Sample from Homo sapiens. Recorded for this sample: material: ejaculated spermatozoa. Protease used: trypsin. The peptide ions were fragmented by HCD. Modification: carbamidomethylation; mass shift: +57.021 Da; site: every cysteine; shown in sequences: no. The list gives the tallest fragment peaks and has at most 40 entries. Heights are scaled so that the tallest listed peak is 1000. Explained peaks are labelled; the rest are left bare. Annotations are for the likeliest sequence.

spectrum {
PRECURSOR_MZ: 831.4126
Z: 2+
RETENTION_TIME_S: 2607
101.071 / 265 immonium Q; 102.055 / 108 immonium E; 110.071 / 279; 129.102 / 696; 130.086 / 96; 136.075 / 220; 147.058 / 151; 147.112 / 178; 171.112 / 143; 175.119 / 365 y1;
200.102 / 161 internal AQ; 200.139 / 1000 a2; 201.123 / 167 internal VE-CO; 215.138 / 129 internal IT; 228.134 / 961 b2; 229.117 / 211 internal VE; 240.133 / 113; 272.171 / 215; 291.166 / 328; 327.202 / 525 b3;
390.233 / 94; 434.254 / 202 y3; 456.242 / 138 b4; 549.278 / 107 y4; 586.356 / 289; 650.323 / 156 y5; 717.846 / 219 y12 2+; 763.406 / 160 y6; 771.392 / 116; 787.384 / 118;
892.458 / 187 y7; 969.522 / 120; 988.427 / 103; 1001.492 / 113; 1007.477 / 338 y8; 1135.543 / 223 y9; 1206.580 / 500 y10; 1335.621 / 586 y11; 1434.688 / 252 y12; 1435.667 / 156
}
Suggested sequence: NLVEAQDEITDMKR
Conf.: 99%
Modified residues: none
Elemental formula: C68H116N20O26S
Calculated mass: 1660.8090 Da
Intensity explained: 66%
Bond coverage: 11 of 13
Precursor neutral mass: 1660.811 Da